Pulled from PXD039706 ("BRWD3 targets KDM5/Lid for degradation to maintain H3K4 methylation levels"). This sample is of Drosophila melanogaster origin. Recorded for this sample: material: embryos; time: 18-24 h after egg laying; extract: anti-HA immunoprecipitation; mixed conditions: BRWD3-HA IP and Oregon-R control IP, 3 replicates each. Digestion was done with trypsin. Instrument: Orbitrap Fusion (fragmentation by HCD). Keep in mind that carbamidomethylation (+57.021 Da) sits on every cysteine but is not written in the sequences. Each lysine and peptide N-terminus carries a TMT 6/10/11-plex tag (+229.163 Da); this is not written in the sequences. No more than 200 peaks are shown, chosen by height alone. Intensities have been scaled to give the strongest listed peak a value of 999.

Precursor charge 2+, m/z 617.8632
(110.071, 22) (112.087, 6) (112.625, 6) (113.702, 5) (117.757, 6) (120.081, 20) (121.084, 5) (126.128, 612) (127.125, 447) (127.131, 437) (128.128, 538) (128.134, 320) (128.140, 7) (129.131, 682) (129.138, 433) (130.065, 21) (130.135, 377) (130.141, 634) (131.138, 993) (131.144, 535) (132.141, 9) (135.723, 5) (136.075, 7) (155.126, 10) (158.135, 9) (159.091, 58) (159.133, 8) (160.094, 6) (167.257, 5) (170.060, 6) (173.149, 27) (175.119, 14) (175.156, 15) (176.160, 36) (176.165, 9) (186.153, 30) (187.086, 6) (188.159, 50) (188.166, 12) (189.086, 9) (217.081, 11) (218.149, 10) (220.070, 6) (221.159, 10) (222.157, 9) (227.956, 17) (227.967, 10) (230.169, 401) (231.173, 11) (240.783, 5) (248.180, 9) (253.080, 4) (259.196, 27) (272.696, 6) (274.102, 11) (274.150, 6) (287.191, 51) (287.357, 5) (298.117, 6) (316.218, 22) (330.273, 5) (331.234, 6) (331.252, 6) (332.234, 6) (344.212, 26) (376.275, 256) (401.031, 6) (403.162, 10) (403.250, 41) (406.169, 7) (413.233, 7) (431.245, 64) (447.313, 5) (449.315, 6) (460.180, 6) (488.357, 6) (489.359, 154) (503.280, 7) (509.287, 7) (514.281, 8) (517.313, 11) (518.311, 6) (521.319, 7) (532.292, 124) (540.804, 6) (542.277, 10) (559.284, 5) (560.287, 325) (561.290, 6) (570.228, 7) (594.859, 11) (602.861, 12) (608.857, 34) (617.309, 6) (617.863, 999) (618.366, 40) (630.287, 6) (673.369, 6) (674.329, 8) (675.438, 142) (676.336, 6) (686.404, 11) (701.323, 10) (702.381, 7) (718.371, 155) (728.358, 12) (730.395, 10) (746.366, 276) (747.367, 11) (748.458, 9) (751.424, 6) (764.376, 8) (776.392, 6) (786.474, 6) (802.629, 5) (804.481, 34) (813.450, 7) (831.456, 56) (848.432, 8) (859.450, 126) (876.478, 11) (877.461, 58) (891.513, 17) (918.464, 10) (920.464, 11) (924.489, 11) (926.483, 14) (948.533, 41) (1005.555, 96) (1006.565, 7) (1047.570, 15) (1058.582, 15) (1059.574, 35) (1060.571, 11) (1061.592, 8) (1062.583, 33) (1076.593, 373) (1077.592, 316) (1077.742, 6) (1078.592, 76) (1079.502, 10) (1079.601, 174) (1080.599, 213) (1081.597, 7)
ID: GGSEWLK 99%
PTMs: only the fixed ones
Monoisotopic mass: 1233.7123 Da
Mass error: -0.4 ppm
Cleavages seen: 6 of 6
Measured neutral mass: 1233.712 Da
Interpreted peaks: 617.863 precursor^2, 131.138 tag reporter, 129.131 tag reporter, 130.141 tag reporter, 126.128 tag reporter, 128.128 tag reporter, 131.144 tag reporter, 127.125 tag reporter, 127.131 tag reporter, 129.138 tag reporter, 230.169 tag ion, 130.135 tag reporter, 560.287 b4, 128.134 tag reporter, 746.366 b5, 376.275 y1, 718.371 a5, 489.359 y2, 675.438 y3, 859.450 b6, 532.292 a4, 431.245 b3, 159.091 imm. W, 831.456 a6, 287.191 b1, 403.250 a3, 948.533 y6, 618.366 precursor^2 13C, 804.481 y4, 608.857 precursor-H2O^2, 259.196 a1, 344.212 b2, 316.218 a2, 891.513 y5, 728.358 b5-H2O, 231.173 tag ion 13C, 217.081 int. SE, 747.367 b5 13C, 274.102 int. GSE, 542.277 b4-H2O, 403.162 int. SEW, 132.141 tag reporter 13C, 189.086 int. SE-CO, 413.233 b3-H2O, 128.140 tag reporter, 786.474 y4-H2O, 460.180 int. GSEW, 561.290 b4 13C, 160.094 imm. W 13C